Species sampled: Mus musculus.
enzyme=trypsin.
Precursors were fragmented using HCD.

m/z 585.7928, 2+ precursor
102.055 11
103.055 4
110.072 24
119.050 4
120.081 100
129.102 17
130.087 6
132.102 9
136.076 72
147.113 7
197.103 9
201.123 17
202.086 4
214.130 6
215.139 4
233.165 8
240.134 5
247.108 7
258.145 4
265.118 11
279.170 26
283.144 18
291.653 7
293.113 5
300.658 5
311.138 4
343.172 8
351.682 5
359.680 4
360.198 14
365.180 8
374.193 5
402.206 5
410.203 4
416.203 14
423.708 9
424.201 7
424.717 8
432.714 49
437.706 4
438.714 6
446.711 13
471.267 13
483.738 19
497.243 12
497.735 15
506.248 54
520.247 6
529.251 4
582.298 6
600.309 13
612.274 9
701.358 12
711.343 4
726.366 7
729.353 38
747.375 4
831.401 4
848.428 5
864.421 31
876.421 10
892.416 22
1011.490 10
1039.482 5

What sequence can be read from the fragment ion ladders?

The precursor ion (m/z 585.7928, charge 2+) has a neutral mass of 1169.571 Da.

Start at 1.007 (a proton) and follow the b series from the N-terminus:
b2 214.130: +213.123 = perhaps G + R, or N + V (order unknown)
b3 343.172: +129.042 = E
b4 471.267: +128.095 = K
b5 600.309: +129.042 = E
b6 729.353: +129.044 = E
b7 892.416: +163.063 = Y
b8 1039.482: +147.066 = F
Between the last b ion and the whole peptide (MH+ - H2O): 113.09 = L/I

Together the steps give [gap 213.123]EKEEYFL, with each open stretch written as its mass. I and L are not distinguished.

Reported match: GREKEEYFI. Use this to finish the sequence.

Gap 213.123 -> GR (213.123)
The whole peptide comes to 1169.572 Da, against 1169.571 measured.

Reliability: high, 99%
Ion assignments: 132.102: y1 +I | 279.170: y2 +F | 214.130: b2 +GR | 343.172: b3 +E | 471.267: b4 +K | 600.309: b5 +E | 300.658: b5^2 | 729.353: b6 +E | 365.180: b6^2 | 892.416: b7 +Y | 446.711: b7^2 | 1039.482: b8 +F | 520.247: b8^2 | 197.103: b2-NH3 | 582.298: b5-H2O | 291.653: b5-H2O^2 | 711.343: b6-H2O | 437.706: b7-H2O^2 | 701.358: a6 | 864.421: a7 | 1011.490: a8 | 240.134: int(EK-H2O) | 258.145: int(EK) | 265.118: int(EY-CO) | 283.144: int(YF-CO) | 293.113: int(EY) | 311.138: int(YF) | 102.055: immonium E | 120.081: immonium F | 136.076: immonium Y